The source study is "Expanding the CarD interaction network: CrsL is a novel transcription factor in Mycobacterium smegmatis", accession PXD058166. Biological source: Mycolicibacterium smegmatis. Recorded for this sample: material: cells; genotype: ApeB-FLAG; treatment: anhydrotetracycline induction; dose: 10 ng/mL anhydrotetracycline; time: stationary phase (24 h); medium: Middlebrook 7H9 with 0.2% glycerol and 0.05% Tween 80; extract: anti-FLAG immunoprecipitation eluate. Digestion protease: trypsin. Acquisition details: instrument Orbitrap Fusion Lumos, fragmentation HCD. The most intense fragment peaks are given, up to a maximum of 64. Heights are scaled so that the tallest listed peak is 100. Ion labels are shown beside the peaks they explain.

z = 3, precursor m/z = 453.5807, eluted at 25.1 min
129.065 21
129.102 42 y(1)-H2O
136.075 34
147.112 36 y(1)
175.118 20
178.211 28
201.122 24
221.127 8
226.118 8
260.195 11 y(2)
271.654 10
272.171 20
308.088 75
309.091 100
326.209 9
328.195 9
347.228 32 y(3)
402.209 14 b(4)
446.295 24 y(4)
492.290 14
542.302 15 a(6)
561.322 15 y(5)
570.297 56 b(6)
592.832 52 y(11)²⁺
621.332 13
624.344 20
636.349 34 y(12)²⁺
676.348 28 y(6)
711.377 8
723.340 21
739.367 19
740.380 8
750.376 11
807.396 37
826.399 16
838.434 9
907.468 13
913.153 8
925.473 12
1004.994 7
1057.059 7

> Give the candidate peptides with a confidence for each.
- SSARPALDDVSLK (99%)
Likely also present: VGEEAVFR (2+, m/z 453.74): 175.118 -> y(1); 492.290 -> y(4); 621.332 -> y(5); 750.376 -> y(6); 807.396 -> y(7)